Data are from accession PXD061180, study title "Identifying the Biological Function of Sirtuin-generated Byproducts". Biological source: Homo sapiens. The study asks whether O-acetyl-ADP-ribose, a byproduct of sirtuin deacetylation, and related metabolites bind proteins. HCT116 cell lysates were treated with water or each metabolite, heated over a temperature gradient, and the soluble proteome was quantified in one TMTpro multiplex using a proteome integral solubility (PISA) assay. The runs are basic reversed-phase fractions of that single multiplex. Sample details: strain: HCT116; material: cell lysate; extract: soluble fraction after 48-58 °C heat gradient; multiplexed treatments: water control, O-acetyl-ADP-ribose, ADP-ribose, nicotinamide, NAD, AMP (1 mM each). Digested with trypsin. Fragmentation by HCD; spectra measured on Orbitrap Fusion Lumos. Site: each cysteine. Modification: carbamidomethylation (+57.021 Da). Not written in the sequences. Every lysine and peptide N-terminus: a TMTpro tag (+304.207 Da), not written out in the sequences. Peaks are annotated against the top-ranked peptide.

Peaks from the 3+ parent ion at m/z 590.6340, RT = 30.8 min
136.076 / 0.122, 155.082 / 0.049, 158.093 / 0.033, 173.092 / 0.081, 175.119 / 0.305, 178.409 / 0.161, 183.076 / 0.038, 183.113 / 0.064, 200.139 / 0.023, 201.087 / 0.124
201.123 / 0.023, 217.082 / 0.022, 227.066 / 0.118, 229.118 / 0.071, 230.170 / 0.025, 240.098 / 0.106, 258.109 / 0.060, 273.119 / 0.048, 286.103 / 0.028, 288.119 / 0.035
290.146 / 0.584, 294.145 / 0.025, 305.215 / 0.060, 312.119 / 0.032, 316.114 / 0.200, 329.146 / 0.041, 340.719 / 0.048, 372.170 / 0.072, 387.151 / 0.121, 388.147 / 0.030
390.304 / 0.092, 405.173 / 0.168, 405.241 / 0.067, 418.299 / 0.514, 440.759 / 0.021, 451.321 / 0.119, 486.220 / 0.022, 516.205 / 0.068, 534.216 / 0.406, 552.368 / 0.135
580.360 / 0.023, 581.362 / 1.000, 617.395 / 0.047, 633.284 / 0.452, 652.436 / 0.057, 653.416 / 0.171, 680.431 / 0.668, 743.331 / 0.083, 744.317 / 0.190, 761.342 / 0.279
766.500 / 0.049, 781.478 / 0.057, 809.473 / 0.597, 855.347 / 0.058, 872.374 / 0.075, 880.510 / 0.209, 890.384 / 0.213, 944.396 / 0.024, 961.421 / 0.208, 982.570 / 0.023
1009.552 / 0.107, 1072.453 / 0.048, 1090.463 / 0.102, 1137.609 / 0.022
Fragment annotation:
| m/z | ion |
|---|---|
| 581.36 | b2 |
| 680.43 | b3 |
| 809.47 | b4 |
| 290.15 | y2 |
| 418.30 | b1 |
| 633.28 | y5 |
| 534.22 | y4 |
| 175.12 | y1 |
| 761.34 | y6 |
| 890.38 | y7 |
| 880.51 | b5 |
| 961.42 | y8 |
| 744.32 | y6-NH3 |
| 405.17 | y3 |
| 201.09 | internal EA |
| 136.08 | imm(Y) |
| 1009.55 | b6 |
| 240.10 | internal EQ-H2O |
| 1090.46 | y9 |
| 390.30 | a1 |
| 743.33 | y6-H2O |
| 173.09 | internal EA-CO |
| 872.37 | y7-H2O |
| 372.17 | y6-H2O++ |
| 229.12 | internal VE |
| 516.21 | y4-H2O |
| 258.11 | internal EQ |
| 305.22 | cleaved tag |
| 652.44 | a3 |
| 781.48 | a4 |
| 273.12 | y2-NH3 |
| 1072.45 | y9-H2O |
| 329.15 | internal AEQ |
| 183.08 | internal EA-H2O |
| 158.09 | y1-NH3 |
| 388.15 | y3-NH3 |
| 944.40 | y8-NH3 |
| 201.12 | internal VE-CO |
| 486.22 | internal EQVE |
| 1137.61 | b7 |
Likeliest peptide: IYVEAEQVEDDR
ID confidence: 0.99
Mods: only the fixed ones; Formula: C70[13C]7H121N17[15N]2O28; Precursor error: -0.1 ppm; Bonds covered: 11 of 11; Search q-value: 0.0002; From protein: Puromycin-sensitive aminopeptidase (NPEPPS, P55786); Protein positions: 506-517; Neutral mass: 1768.880 Da; Order taken from the database: none